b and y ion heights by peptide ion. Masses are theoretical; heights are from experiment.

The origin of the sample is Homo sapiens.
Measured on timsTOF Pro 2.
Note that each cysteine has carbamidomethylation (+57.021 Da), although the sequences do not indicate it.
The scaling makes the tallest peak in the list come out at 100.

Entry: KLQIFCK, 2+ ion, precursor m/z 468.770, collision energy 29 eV
242.1863 100 b_2
307.1435 71 y_2
454.2119 89 y_3
483.3289 16 b_4
567.2960 17 y_4
630.3973 17 b_5
695.3545 44 y_5
808.4386 95 y_6

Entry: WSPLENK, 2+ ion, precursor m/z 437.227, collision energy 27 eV
147.1128 40 y_1
261.1557 55 y_2
274.1186 21 b_2
371.1714 36 b_3
390.1983 61 y_3
484.2554 29 b_4
503.2824 100 y_4
600.3351 77 y_5
687.3672 42 y_6

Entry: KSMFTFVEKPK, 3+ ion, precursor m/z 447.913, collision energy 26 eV
244.1656 100 y_2
347.1747 33 b_3
372.2605 32 y_3
494.2432 46 b_4
498.2816 35 y_8(2+)
501.3031 44 y_4
595.2908 20 b_5
600.3715 32 y_5
742.3593 23 b_6
747.4399 64 y_6
1098.5652 26 b_9

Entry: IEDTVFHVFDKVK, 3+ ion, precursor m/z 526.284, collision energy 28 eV
374.2762 64 y_3
436.7531 74 y_7(2+)
459.2086 62 b_4
559.8215 92 y_9(2+)
610.3453 77 y_10(2+)
636.3715 70 y_5
667.8588 87 y_11(2+)
732.3801 100 y_12(2+)
735.4399 47 y_6
872.4988 21 y_7

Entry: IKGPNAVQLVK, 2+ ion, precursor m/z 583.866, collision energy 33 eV
359.2653 10 y_3
487.3239 23 y_4
586.3923 43 y_5
657.4294 37 y_6
680.4090 36 b_7
771.4723 15 y_7
808.4676 10 b_8
868.5251 12 y_8
921.5516 24 b_9
925.5466 100 y_9
1020.6201 22 b_10

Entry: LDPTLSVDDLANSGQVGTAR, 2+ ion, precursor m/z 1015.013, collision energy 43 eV
246.1561 44 y_2
347.2037 27 y_3
404.2252 88 y_4
427.2187 57 b_4
503.2936 39 y_5
540.3028 92 b_5
627.3348 61 b_6
631.3522 9 y_6
688.3737 32 y_7
726.4033 47 b_7
775.4057 100 y_8
841.4302 11 b_8
889.4486 32 y_9
956.4571 10 b_9
960.4857 85 y_10
1069.5411 23 b_10
1073.5698 22 y_11
1140.5782 10 b_11
1188.5968 21 y_12
1254.6212 11 b_12
1303.6237 85 y_13
1402.6921 50 y_14
1489.7241 41 y_15
1625.8018 30 b_16

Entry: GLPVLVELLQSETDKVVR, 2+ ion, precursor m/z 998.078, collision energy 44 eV
367.2340 100 b_4
501.3507 40 y_4
579.3865 93 b_6
616.3777 60 y_5
708.4291 65 b_7
717.4254 16 y_6
821.5131 75 b_8
846.4680 43 y_7
933.5000 35 y_8
934.5972 68 b_9
1061.5586 37 y_9
1174.6426 78 y_10
1287.7267 19 y_11
1416.7693 50 y_12
1515.8376 15 y_13
1622.9000 15 b_15
1628.9218 31 y_14